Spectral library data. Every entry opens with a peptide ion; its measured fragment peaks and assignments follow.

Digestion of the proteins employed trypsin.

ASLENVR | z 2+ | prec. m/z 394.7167
120.081|8
129.102|4
131.082|34 = a2+
136.076|79
158.092|9 = y1-NH3+
159.077|20 = b2+
161.003|16
162.997|5
165.055|11
173.129|47 = internal SL-CO
175.119|40 = y1+
175.133|5
182.081|11
183.113|5 = internal SL-H2O
186.123|3 = internal NV-CO
197.129|5
199.180|11
201.122|6 = internal SL
214.118|3 = internal NV
215.139|11 = internal LE-CO
216.065|4
221.005|37
222.979|4
223.000|28
223.144|12
232.468|9
241.154|31
243.134|8 = internal LE
244.092|7 = internal EN
254.149|6 = b3-H2O+
257.161|5 = y2-NH3+
274.187|7 = y2+
289.000|4
299.935|4
314.992|9
315.681|4 = y5++
316.904|10
316.987|8
317.056|22
329.255|8
345.224|4
354.174|3
357.175|5 = internal LEN
357.250|14
371.203|9 = y3-NH3+
388.230|49 = y3+
400.292|5
492.249|6
499.263|18 = y4-H2O+
500.254|5
517.273|100 = y4+
519.288|9
540.313|8
541.301|11
545.309|4
562.298|6
589.264|5
607.279|5
630.356|65 = y5+
632.373|4
658.350|5
699.377|6 = y6-H2O+
717.387|33 = y6+
727.370|6
Chance of being right: 99%

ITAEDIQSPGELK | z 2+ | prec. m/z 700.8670
120.081|77
127.086|19
129.102|22 = y1-H2O+
130.065|14
136.076|73
142.123|33
145.097|18
147.112|14 = y1+
152.107|8
155.081|9
169.133|12
173.093|38
175.087|14
175.119|34
183.114|7
187.144|51 = a2+
197.128|59 = b2-H2O+
201.086|13
201.124|12
205.065|11
215.139|31 = b2+
217.097|13
234.124|71
245.076|9
251.067|18
260.196|21 = y2+
262.118|20
268.165|31 = b3-H2O+
283.143|17
284.123|24 = internal PGE
284.156|9
303.176|9
312.156|7
316.115|25 = internal AED
366.143|11
371.153|10 = internal SPGE
397.211|14 = b4-H2O+
417.160|12 = internal TAED
420.223|8
425.181|19
512.230|10 = b5-H2O+
530.251|9
543.315|100 = y5+
588.311|15
630.346|54 = y6+
662.325|8
666.290|8
709.436|25
740.389|13 = y7-H2O+
741.380|20 = y7-NH3+
758.395|20
762.316|24
763.330|10
826.316|17
871.487|17 = y8+
909.391|31
973.392|13
986.514|40 = y9+
1072.449|32
1073.478|10
1074.449|16
1097.547|10 = y10-H2O+
1115.556|16 = y10+
1186.595|34 = y11+
Chance of being right: 99%

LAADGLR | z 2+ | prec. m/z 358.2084
120.081|14
129.102|8
136.076|18
141.066|6
143.118|9 = internal GL-CO
147.045|4
147.113|5
149.024|6
150.951|11
156.077|7
157.134|72 = a2+
158.092|12 = y1-NH3+
158.974|5
159.077|8 = internal AD-CO
161.002|13
167.954|10
171.111|4 = internal GL
175.119|49 = y1+
178.946|11
185.129|31 = b2+
185.965|5
187.070|6 = internal AD
187.960|7
191.954|7
194.480|5
199.005|24
201.936|4
201.975|5
203.931|9
203.992|11
204.964|11
213.184|12
221.007|4
232.141|5
232.468|7
235.119|4
244.093|6 = internal ADG
261.996|8
263.995|8
270.888|6
270.978|4
280.007|7
281.045|10
285.009|10
285.137|4
287.006|31
288.203|7 = y2+
296.972|28
298.883|7
298.967|23
310.188|7
324.987|4
328.198|7 = y3-NH3+
341.019|13
342.996|5
345.224|100 = y3+
417.245|10
443.227|7 = y4-NH3+
460.252|16 = y4+
497.235|4
530.331|4
531.290|76 = y5+
581.048|4
602.325|72 = y6+
Chance of being right: 99%

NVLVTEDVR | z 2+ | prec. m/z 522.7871
120.081|24
127.087|28
129.066|6
129.102|16
136.076|46
141.102|25
143.118|9
157.097|12
157.109|6 = y1-H2O+
158.092|14 = y1-NH3+
159.076|8
169.097|29
171.113|11
173.092|6
173.129|19
175.087|8
175.119|74 = y1+
183.113|20
183.149|13
185.092|9
185.165|14
186.124|100 = a2+
193.097|6
201.124|14
213.160|7
214.119|38 = b2+
238.118|17
240.170|14
251.068|11
258.156|19
262.151|18
268.165|7
270.145|12
272.172|18
274.187|67 = y2+
288.202|13
301.058|7
327.203|15 = b3+
359.028|11
365.217|7
370.705|12
376.193|8
379.712|20
409.231|7
472.293|7
481.793|10
489.281|10
490.307|75
590.325|36
591.317|6
619.304|20 = y5+
661.364|32
672.404|6
710.420|8
718.372|27 = y6+
722.456|9
729.429|7
758.414|36
761.358|17
772.427|7
774.409|6
831.457|43 = y7+
845.447|13
932.480|13
Chance of being right: 98%

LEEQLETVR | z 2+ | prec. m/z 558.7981
120.081|4
127.087|7
129.066|8
129.103|9
136.076|18
147.077|5
147.113|4
152.107|4
157.133|6
158.093|6 = y1-NH3+
173.129|7 = internal TV-CO
175.119|46 = y1+
185.129|5
193.097|4
195.077|4
197.128|9
199.181|16
201.124|7 = internal TV
213.087|5 = internal ET-H2O
215.139|100 = a2+
225.123|4 = b2-H2O+
227.175|8
231.097|5 = internal ET
233.128|10
240.098|18 = internal EQ-H2O
241.082|10 = internal EE-H2O
243.134|60 = b2+
257.161|4 = y2-NH3+
258.109|12 = internal EQ
259.092|5 = internal EE
272.172|4
274.188|12 = y2+
275.086|9
283.176|5
307.133|5
325.188|4
326.172|4
344.185|4 = a3+
353.181|7 = internal EQL-H2O
354.170|5 = b3-H2O+
358.209|5 = y3-NH3+
364.208|5 = y6-H2O++
369.141|12 = internal EEQ-H2O
371.194|4 = internal EQL
372.177|5 = b3+
375.235|39 = y3+
387.152|5 = internal EEQ
476.250|5
486.267|7 = y4-H2O+
500.239|4 = b4+
504.278|45 = y4+
617.362|55 = y5+
727.408|5 = y6-H2O+
728.398|13 = y6-NH3+
745.420|37 = y6+
839.427|5
846.471|5
856.455|14 = y7-H2O+
857.445|8 = y7-NH3+
874.463|94 = y7+
891.464|4
985.502|10 = y8-H2O+
986.486|8 = y8-NH3+
1003.507|34 = y8+
Chance of being right: 99%